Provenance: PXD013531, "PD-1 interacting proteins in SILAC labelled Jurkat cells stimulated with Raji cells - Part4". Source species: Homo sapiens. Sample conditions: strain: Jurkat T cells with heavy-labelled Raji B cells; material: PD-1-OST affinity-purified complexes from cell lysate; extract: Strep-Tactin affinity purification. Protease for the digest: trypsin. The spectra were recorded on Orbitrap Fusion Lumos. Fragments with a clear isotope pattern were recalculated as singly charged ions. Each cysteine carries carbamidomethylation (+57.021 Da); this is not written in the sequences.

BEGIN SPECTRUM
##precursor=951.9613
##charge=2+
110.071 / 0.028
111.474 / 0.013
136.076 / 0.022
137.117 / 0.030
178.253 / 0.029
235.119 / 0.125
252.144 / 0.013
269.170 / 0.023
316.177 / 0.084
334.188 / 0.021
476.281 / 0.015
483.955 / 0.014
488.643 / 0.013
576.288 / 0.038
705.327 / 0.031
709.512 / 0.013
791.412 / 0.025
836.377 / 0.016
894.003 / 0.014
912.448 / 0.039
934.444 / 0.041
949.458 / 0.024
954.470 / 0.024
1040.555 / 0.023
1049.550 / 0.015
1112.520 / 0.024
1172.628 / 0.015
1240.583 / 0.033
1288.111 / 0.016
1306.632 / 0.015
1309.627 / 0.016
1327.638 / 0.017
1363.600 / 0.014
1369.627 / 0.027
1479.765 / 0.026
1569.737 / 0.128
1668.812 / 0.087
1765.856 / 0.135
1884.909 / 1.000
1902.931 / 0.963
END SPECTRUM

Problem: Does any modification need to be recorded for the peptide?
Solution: Yes; a heavy SILAC label on K16.

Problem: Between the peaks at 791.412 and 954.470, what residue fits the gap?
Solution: A residue mass of 163.063, that of tyrosine (Y), matches the observed gap of 163.058.

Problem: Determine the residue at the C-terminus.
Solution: Lysine, written K.

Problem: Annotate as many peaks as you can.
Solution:
110.071 imm. H
136.076 imm. Y
137.117 y1-H2O
235.119 b2
252.144 y2-NH3
269.170 y2
316.177 b3-H2O
334.188 b3
576.288 y5
705.327 y6
791.412 b7
836.377 y7
949.458 y8
954.470 b8
1049.550 b9-H2O
1112.520 y9
1240.583 y10
1309.627 b11-H2O
1327.638 b11
1369.627 y11
1569.737 y13
1668.812 y14
1765.856 y15
1902.931 p

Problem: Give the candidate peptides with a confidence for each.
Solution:
1. HPVSLEQYLMEGSYNK[Label:13C(6)15N(2)] (very high, 99%)